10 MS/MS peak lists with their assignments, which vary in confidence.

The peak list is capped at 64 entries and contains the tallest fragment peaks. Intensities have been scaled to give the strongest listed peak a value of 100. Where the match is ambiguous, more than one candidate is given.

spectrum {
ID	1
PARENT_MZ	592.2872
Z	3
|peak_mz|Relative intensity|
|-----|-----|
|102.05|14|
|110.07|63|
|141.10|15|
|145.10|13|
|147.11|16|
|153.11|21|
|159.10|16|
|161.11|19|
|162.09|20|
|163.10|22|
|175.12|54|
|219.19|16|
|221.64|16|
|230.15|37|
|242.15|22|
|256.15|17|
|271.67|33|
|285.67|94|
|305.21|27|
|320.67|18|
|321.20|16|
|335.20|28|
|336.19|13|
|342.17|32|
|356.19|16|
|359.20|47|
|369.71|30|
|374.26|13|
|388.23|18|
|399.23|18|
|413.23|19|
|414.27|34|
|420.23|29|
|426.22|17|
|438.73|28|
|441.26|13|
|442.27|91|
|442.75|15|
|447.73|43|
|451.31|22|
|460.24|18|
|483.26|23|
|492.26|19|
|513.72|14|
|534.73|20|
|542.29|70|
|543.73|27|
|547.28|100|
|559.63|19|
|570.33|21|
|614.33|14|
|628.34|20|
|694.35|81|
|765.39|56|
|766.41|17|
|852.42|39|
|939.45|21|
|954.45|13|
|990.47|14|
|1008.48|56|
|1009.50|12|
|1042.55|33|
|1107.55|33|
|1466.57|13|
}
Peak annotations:
- y(5), 547.28
- b(2)²⁺, 285.67
- b(1), 442.27
- y(6), 694.35
- Imm-H, 110.07
- y(7), 765.39
- y(10)-H3PO4, 1008.48
- y(1), 175.12
- y(3), 359.20
- y(8), 852.42
- a(1), 414.27
- y(11)-H3PO4, 1107.55
- y(3)-NH3, 342.17
- b(4)-H3PO4²⁺, 369.71
- b(3)²⁺, 335.20
- cleaved tag, 305.21
- y(9), 939.45
- b(2), 570.33
- precursor-H3PO4³⁺, 559.63
- b(5)-H3PO4²⁺, 413.23
- b(7)-H3PO4²⁺, 492.26
- y(4), 460.24
- b(1)²⁺, 221.64
Peptide matches:
#1 (+304.21)-HQVS(+79.97)SSAFSTPSR [fairly high]
Mass error: +2.5 ppm
Cleavages seen: 11 of 12
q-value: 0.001
Residues the ladder does not order: P11-S12

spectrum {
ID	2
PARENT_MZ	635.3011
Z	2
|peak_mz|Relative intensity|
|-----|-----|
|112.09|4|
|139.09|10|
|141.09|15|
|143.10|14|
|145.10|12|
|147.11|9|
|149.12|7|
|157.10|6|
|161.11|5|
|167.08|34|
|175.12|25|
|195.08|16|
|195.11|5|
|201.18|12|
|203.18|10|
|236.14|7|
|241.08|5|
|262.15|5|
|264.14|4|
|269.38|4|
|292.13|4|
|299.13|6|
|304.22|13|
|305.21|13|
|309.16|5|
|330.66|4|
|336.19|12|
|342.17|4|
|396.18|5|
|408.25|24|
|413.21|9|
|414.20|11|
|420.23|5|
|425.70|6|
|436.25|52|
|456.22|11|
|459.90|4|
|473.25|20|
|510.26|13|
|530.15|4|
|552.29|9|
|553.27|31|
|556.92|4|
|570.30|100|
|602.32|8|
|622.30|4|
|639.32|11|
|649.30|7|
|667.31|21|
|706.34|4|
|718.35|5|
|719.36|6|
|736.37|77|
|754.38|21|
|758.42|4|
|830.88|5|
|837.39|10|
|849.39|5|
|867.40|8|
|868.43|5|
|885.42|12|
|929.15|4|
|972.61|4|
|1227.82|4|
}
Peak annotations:
- y(5), 570.30
- y(7)-H3PO4, 736.37
- b(1), 436.25
- y(5)-NH3, 553.27
- y(1), 175.12
- a(1), 408.25
- y(4), 473.25
- y(4)-NH3, 456.22
- y(6)-H3PO4, 639.32
- y(5)-H2O, 552.29
- b(3)-H3PO4, 602.32
- PNS internal, 299.13
- PPNS internal, 396.18
- y(2), 262.15
- PPN internal, 309.16
- PP internal, 195.11
- Imm-R-NH3, 112.09
Peptide matches:
#1 (+304.21)-MPS(+79.97)PPNSR [high]
Mass error: -1.2 ppm
Cleavages seen: 5 of 7
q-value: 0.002
Residues the ladder does not order: P2-S3, P5-N6

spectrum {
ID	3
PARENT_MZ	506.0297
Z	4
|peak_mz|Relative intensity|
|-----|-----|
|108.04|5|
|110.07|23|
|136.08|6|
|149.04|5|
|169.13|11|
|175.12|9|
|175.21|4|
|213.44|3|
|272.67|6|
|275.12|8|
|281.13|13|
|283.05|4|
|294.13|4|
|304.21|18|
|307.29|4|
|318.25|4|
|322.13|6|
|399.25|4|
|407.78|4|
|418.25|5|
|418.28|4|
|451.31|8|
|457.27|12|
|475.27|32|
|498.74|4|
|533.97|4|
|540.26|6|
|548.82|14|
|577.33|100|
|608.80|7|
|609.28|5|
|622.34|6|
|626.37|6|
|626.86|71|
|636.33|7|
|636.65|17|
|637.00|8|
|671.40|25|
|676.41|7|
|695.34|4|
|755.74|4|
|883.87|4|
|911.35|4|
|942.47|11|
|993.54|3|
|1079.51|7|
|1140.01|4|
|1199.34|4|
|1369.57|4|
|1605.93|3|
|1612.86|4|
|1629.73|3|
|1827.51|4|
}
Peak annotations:
- y(8)²⁺, 577.33
- y(9)²⁺, 626.86
- b(2)-H3PO4, 475.27
- b(4)-H3PO4, 671.40
- y(2)²⁺, 304.21
- y(7)²⁺, 548.82
- y(1), 175.12
- y(9)³⁺, 418.25
Peptide matches:
#1 (+304.21)-ST(+79.97)PVVGGGLFDK(+304.21)R [low]
#2 (+304.21)-S(+79.97)TPVVGGGLFDK(+304.21)R [low]
Too few site-determining ions to place the modification firmly.

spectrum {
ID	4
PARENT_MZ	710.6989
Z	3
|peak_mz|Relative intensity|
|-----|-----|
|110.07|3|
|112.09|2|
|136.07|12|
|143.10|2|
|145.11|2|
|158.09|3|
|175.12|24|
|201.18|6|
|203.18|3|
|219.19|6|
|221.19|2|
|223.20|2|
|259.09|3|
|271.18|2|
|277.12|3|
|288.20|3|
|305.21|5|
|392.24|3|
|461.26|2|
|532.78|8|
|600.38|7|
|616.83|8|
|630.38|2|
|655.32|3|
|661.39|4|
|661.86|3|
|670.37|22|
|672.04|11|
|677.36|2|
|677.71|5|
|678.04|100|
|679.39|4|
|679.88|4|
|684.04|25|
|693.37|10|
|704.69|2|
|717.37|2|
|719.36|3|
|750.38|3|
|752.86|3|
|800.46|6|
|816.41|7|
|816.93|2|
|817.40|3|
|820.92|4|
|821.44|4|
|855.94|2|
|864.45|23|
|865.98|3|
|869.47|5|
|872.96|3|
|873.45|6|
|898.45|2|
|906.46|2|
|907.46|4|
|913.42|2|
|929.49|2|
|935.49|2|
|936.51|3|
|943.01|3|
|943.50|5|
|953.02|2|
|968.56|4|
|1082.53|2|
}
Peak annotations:
- precursor-H3PO4³⁺, 678.04
- y(1), 175.12
- y(13)-H3PO4²⁺, 670.37
- b(4), 693.37
- b(8)²⁺, 532.78
- b(10)-H3PO4²⁺, 616.83
- b(14)-H3PO4²⁺, 816.41
- y(5), 600.38
- y(7), 800.46
- y(8)-H3PO4, 869.47
- cleaved tag, 305.21
- y(9)-H3PO4, 968.56
- b(6), 821.44
- y(13)²⁺, 719.36
- b(1), 392.24
- y(15)-H2O²⁺, 817.40
- b(15)-H3PO4²⁺, 872.96
- y(1)-NH3, 158.09
- b(2)-H2O, 461.26
- b(16)-H3PO4²⁺, 929.49
- y(2)-NH3, 271.18
- b(15)-NH3²⁺, 913.42
- precursor-H2O³⁺, 704.69
- Imm-R-NH3, 112.09
Peptide matches:
#1 (+304.21)-SSVDGASRVS(+79.97)AEAQLLR [high]
Mass error: -1.7 ppm
Cleavages seen: 7 of 16
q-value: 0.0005
Residues the ladder does not order: S2-D4, G5-A6, S7-R8, V9-S10, A11-E12, A13-L16

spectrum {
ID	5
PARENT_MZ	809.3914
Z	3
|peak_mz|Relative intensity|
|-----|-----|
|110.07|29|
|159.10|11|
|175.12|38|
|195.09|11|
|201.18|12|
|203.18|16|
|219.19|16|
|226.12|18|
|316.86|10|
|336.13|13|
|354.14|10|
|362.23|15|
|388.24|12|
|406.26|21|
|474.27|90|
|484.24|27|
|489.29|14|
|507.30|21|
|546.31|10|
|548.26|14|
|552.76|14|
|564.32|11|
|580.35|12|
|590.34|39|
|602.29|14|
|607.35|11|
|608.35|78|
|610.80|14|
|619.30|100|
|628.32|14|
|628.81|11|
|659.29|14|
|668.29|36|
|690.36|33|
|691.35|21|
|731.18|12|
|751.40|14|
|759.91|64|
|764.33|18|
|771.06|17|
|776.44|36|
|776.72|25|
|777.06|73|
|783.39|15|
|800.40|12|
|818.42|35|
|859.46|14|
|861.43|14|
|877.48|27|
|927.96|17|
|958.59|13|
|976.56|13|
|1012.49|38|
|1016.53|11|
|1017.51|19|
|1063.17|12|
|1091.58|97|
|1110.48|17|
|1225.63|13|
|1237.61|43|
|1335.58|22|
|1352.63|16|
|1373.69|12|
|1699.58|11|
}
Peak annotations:
- y(11)-H3PO4²⁺, 619.30
- b(8), 1091.58
- y(4), 474.27
- b(3), 608.35
- y(11)-H3PO4, 1237.61
- b(3)-H2O, 590.34
- y(1), 175.12
- y(9)-H3PO4, 1012.49
- y(11)²⁺, 668.29
- b(5), 776.44
- y(7)-H3PO4, 818.42
- y(6)-H3PO4, 690.36
- Imm-H, 110.07
- b(6), 877.48
- PATVD internal, 484.24
- precursor-H3PO4³⁺, 776.72
- y(11), 1335.58
- b(2), 507.30
- b(1), 406.26
- PQ internal, 226.12
- b(15)-H3PO4²⁺, 927.96
- y(9), 1110.48
- y(12)-H3PO4, 1352.63
- y(11)-H2O²⁺, 659.29
- PQGHQ internal, 548.26
- b(2)-H2O, 489.29
- b(7), 976.56
- a(3), 580.35
- b(11), 1373.69
- GH internal, 195.09
Peptide matches:
#1 (+304.21)-TTTPATVDPQGHQFS(+79.97)PTTR [high]
Mass error: -2.4 ppm
Cleavages seen: 11 of 18
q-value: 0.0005
Residues the ladder does not order: P4-A5, P9-Q10, H12-S15, P16-T18

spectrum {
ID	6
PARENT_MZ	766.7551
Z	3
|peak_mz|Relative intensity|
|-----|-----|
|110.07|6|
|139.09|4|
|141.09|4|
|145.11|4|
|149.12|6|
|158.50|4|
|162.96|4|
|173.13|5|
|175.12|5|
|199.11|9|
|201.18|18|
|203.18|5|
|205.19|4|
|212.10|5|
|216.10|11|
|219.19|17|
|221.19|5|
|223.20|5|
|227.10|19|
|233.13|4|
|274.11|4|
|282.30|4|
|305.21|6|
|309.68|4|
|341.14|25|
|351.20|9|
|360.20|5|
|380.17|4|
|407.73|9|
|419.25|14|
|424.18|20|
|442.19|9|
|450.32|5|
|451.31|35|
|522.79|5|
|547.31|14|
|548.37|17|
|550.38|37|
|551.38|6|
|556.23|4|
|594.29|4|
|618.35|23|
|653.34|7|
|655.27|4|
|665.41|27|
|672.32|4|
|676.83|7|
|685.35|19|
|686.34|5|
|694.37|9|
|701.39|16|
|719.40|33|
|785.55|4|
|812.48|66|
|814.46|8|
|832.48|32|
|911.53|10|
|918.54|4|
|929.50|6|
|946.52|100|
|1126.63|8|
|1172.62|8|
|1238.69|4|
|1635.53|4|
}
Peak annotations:
- b(6), 946.52
- y(4), 812.48
- y(2), 550.38
- y(1), 451.31
- b(4), 719.40
- b(5), 832.48
- y(3), 665.41
- NPE internal, 341.14
- b(3), 618.35
- PE internal, 227.10
- b(4)-H2O, 701.39
- b(2), 547.31
- b(1), 419.25
- NT internal, 216.10
- PE-CO internal, 199.11
- PENT internal, 442.19
- b(8), 1172.62
- y(7), 1126.63
- b(5)-H2O, 814.46
- b(6)-NH3, 929.50
- cleaved tag, 305.21
- NP internal, 212.10
Peptide matches:
#1 (+304.21)-NQATINPENTVFDVK(+304.21) [high]
Mass error: -1.8 ppm
Cleavages seen: 11 of 14
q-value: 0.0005
Residues the ladder does not order: P7-E8, N9-V11

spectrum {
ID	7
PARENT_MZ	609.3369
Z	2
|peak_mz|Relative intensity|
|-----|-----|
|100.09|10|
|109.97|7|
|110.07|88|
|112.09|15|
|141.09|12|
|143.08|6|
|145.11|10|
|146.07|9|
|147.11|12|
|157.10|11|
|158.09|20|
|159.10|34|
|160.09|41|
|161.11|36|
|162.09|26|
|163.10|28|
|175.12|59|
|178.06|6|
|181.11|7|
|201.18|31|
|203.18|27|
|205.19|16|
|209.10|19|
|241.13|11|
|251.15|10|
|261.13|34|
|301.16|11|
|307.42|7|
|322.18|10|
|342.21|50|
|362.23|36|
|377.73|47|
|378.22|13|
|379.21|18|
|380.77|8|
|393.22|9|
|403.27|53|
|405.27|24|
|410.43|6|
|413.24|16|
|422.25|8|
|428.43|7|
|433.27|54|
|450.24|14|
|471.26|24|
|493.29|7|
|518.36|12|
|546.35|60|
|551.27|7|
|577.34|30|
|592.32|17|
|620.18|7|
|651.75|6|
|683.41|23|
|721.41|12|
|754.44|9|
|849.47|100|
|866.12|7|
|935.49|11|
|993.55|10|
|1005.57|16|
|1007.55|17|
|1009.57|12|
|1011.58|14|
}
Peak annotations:
- Imm-H, 110.07
- b(3), 546.35
- y(1), 175.12
- b(2), 433.27
- b(4)²⁺, 342.21
- b(5)²⁺, 377.73
- b(1), 362.23
- precursor-CH4SO²⁺, 577.34
- y(5)-CH4SO, 471.26
- a(2), 405.27
- b(4), 683.41
- y(1)-NH3, 158.09
- b(6)²⁺, 413.24
- Imm-R-NH3, 112.09
- a(3), 518.36
- AIH internal, 322.18
- AIHA internal, 393.22
- b(5), 754.44
Peptide matches:
#1 (+304.21)-GAIHAAAM(+15.99)R [high]
Mass error: -5.0 ppm
Cleavages seen: 7 of 8
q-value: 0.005
Residues the ladder does not order: A7-M8

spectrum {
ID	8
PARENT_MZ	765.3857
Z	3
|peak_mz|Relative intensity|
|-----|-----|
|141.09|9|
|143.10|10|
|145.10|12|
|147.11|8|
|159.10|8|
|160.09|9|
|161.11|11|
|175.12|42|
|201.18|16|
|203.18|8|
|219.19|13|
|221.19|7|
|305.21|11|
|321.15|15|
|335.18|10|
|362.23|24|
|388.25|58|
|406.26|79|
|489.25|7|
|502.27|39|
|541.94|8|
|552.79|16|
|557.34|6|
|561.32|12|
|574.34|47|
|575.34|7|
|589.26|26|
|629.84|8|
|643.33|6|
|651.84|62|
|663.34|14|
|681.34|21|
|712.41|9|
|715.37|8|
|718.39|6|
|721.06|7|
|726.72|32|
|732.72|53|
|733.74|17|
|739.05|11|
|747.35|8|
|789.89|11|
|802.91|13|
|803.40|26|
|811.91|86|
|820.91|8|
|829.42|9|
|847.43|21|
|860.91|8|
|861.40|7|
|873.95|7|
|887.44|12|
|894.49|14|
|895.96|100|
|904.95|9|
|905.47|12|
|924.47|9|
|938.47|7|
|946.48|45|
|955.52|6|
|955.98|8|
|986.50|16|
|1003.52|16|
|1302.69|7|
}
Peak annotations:
- y(19)-H3PO4²⁺, 895.96
- y(17)-H3PO4²⁺, 811.91
- b(1), 406.26
- y(13)²⁺, 651.84
- precursor-H3PO4³⁺, 732.72
- b(3), 574.34
- y(1), 175.12
- y(10)²⁺, 502.27
- y(18)-H3PO4²⁺, 847.43
- y(10), 1003.52
- y(11)²⁺, 552.79
- y(10)-NH3, 986.50
- b(7)-H3PO4, 894.49
- cleaved tag, 305.21
- y(17)²⁺, 860.91
- y(13), 1302.69
- y(13)-NH3²⁺, 643.33
Peptide matches:
#1 (+304.21)-TPAPPGS(+79.97)PTTPASSSTAARR [fairly high]
Mass error: -0.8 ppm
Cleavages seen: 6 of 19
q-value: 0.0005
Residues the ladder does not order: P2-A3, P4-S7, P8-T9, P11-R19

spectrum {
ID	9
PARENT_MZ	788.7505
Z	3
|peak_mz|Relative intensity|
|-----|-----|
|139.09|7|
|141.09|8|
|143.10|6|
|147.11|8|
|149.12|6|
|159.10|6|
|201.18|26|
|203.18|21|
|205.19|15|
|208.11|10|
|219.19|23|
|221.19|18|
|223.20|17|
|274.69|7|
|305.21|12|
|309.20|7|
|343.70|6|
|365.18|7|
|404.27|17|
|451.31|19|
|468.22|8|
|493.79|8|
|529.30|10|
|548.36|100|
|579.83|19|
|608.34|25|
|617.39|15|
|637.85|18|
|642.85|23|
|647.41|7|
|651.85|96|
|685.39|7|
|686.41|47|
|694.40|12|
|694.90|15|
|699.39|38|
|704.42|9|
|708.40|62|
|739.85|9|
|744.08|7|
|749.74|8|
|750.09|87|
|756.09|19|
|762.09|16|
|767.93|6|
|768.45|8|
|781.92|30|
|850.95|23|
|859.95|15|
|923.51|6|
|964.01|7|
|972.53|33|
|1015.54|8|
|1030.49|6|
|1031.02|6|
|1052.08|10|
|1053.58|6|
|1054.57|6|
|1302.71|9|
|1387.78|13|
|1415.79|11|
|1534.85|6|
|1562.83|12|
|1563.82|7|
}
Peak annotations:
- y(2), 548.36
- b(11)²⁺, 651.85
- b(12)²⁺, 708.40
- b(12)-H2O²⁺, 699.39
- b(13)²⁺, 781.92
- b(10)²⁺, 608.34
- b(11)-H2O²⁺, 642.85
- b(9)²⁺, 579.83
- y(1), 451.31
- precursor-H3PO4³⁺, 756.09
- b(1), 404.27
- b(15)-H3PO4²⁺, 859.95
- y(3)-H3PO4, 617.39
- a(12), 1387.78
- b(13), 1562.83
- b(12), 1415.79
- b(8)²⁺, 529.30
- y(4)-H3PO4, 704.42
- b(11), 1302.71
- b(7)²⁺, 493.79
- y(2)²⁺, 274.69
- y(3)-H3PO4²⁺, 309.20
- b(3), 647.41
- a(13), 1534.85
Peptide matches:
#1 (+304.21)-VSRPAGNATGSLFSS(+79.97)PK(+304.21) [high]
Mass error: -6.9 ppm
Cleavages seen: 11 of 16
Residues the ladder does not order: S2-R3, P4-N7, S14-S15

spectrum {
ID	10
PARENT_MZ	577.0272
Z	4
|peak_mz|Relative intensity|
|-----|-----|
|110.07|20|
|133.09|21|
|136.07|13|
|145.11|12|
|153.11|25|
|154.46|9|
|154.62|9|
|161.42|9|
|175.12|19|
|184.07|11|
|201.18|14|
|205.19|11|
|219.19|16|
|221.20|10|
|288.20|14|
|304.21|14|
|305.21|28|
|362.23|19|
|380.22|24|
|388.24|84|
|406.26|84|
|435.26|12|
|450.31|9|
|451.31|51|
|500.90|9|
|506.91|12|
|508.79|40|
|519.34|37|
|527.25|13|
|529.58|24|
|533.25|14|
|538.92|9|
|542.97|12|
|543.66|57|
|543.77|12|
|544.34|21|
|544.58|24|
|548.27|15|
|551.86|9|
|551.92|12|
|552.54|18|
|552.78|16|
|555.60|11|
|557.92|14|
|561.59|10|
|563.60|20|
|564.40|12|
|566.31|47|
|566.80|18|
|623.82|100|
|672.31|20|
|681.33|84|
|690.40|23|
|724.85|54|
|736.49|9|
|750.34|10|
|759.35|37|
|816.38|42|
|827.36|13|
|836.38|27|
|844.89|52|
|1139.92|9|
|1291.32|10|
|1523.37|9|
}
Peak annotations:
- y(7)²⁺, 623.82
- b(1), 406.26
- y(8)²⁺, 681.33
- y(9)²⁺, 724.85
- y(12)-H3PO4²⁺, 844.89
- y(1), 451.31
- y(6)²⁺, 566.31
- y(11)-H3PO4²⁺, 816.38
- y(5)²⁺, 508.79
- y(10)-H3PO4²⁺, 759.35
- b(2), 519.34
- cleaved tag, 305.21
- b(4), 690.40
- precursor-H3PO4⁴⁺, 552.54
- precursor-H3PO4⁴⁺+i, 552.78
- y(2)²⁺, 304.21
- y(4)²⁺, 435.26
Peptide matches:
#1 (+304.21)-TLGNS(+79.97)SDDDFFDRK(+304.21) [fairly high]
#2 (+304.21)-TLGNSS(+79.97)DDDFFDRK(+304.21) [very low]
Too few site-determining ions to place the modification firmly.
Mass error: -3.8 ppm
Cleavages seen: 11 of 13
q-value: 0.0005
Residues the ladder does not order: G3-N4, F11-D12

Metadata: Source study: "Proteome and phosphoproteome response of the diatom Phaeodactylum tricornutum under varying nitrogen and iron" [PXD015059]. The sample was sourced from Phaeodactylum tricornutum. Proteolysis was carried out with trypsin. These spectra were measured on LTQ Orbitrap Velos.